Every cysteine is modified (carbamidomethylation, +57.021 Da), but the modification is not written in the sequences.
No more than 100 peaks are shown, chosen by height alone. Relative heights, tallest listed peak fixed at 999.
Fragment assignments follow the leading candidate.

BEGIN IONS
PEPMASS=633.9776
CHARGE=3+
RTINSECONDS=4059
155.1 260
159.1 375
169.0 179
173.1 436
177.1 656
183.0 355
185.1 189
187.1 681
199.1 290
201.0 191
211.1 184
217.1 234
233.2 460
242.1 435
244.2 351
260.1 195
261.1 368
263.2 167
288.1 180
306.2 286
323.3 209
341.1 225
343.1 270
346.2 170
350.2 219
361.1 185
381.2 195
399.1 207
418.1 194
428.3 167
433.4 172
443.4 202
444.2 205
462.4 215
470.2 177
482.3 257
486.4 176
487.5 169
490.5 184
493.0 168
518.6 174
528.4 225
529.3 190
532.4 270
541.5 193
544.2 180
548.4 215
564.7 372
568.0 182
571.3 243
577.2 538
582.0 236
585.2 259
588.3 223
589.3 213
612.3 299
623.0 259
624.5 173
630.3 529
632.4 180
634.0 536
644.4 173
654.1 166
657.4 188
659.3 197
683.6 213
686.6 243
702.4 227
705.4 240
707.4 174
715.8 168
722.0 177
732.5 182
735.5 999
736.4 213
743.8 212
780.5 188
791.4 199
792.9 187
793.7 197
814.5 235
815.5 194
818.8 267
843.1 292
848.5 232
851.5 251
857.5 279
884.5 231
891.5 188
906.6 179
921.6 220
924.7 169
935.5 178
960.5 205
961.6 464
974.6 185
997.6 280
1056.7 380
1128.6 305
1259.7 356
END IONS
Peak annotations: 155.1 (y1 +K[Label:13C(6)15N(2)]) | 381.2 (y3 +LL) | 528.4 (y4 +F) | 659.3 (y5 +M) | 924.7 (y7 +HQ) | 1128.6 (y9 +GF) | 564.7 (y9 2+) | 1259.7 (y10 +M) | 630.3 (y10 2+) | 735.5 (y12 2+ +PI) | 792.9 (y13 2+ +D) | 857.5 (y14 2+ +E) | 187.1 (b2 +AD) | 169.0 (b2-H2O) | 159.1 (a2) | 288.1 (a3)
Assignment: ADEDPIMGFHQMFLLK[Label:13C(6)15N(2)]
Match probability: 99%
Formula: C80[13C]6H130N18[15N]2O24S2
Calculated mass: 1898.9150 Da
Cleavages seen: 10 of 15
Organism: Homo sapiens
Precursor neutral mass: 1898.911 Da

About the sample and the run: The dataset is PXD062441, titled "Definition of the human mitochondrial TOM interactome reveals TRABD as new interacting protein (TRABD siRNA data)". Species of origin: Homo sapiens. The study maps the human mitochondrial TOM complex interactome and identifies TRABD as a new interactor. In this dataset, HEK293 cells were treated with TRABD siRNA or non-targeting siRNA, SILAC labelled, and lysates were mixed to measure the effect of TRABD knockdown on the cellular proteome, in four biological replicates with a label switch. Digestion protease: trypsin. MS/MS on Orbitrap Ascend, fragmentation by HCD. Fragment m/z values are accurate only to about 0.5.